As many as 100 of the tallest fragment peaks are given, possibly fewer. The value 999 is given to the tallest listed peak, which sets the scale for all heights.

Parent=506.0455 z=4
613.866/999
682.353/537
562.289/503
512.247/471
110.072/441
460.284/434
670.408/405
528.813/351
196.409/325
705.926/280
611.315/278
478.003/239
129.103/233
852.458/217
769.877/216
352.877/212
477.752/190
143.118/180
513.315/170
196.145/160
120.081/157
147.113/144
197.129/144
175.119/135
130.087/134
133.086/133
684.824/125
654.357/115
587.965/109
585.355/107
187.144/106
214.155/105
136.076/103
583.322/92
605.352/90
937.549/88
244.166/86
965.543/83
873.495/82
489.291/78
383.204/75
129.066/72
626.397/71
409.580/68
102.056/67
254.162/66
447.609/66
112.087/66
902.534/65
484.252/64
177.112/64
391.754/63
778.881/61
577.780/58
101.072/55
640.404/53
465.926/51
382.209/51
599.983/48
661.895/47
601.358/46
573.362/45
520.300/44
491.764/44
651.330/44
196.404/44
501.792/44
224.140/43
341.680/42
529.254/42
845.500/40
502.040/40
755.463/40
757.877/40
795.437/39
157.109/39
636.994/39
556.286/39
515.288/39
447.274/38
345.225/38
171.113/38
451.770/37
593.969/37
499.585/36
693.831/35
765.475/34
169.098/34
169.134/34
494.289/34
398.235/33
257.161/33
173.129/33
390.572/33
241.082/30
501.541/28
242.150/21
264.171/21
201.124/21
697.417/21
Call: RPEEVALGLHHRLPALGR, probability 0.99
Calculated mass: 2020.1443 Da
Matched intensity: 60%
From protein: Mitochondrial potassium channel (CCDC51, Q96ER9)
Organism: Homo sapiens
Precursor neutral mass: 2020.153 Da
Order taken from the database: R1-P2, P14-A15, L16-G17
Marked peaks:
| m/z | ion |
|---|---|
| 613.866 | y11 2+ |
| 682.353 | b6 |
| 512.247 | b4 |
| 110.072 | immonium H |
| 460.284 | y8 2+ |
| 670.408 | y12 2+ |
| 528.813 | y9 2+ |
| 705.926 | y13 2+ |
| 611.315 | b5 |
| 852.458 | b8 |
| 352.877 | y9 3+ |
| 143.118 | VA-CO internal |
| 513.315 | y5 |
| 175.119 | y1 |
| 654.357 | a6 |
| 585.355 | y10 2+ |
| 583.322 | a5 |
| 605.352 | y11-NH3 2+ |
| 937.549 | a9 |
| 965.543 | b9 |
| 383.204 | b3 |
| 626.397 | y6 |
| 409.580 | y11 3+ |
| 102.056 | immonium E |
| 254.162 | b2 |
| 112.087 | immonium R-NH3 |
| 902.534 | y8-NH3 |
| 484.252 | a4 |
| 391.754 | y7 2+ |
| 465.926 | b12 3+ |
| 661.895 | y12-NH3 2+ |
| 520.300 | y9-NH3 2+ |
| 501.792 | precursor-NH3 4+ |
| 341.680 | b6 2+ |
| 502.040 | precursor-NH3 4+ isotope |
| 755.463 | y14 2+ |
| 795.437 | b7 |
| 157.109 | y1-H2O |
| 447.274 | y12 3+ |
| 345.225 | y3 |
| 171.113 | VA internal |
| 451.770 | y8-NH3 2+ |
| 765.475 | y7-NH3 |
| 169.098 | PA internal |
| 257.161 | y5 2+ |
| 390.572 | y10 3+ |
| 501.541 | precursor-H2O 4+ |
| 242.150 | ALG internal |
| 697.417 | y13-NH3 2+ |

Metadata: The material is from Homo sapiens. HEK293 cells lysed in guanidine hydrochloride or RIPA buffer, digested, methyl-arginine peptides immunoenriched (including monomethyl-arginine), fractionated into 14 fractions; SILAC for knockdown/inhibitor experiments; nano-UPLC on Q Exactive. Sample conditions: strain: HEK293; material: cells; fraction: 09. Proteins were cut into peptides with trypsin. Fragment ions were generated by HCD.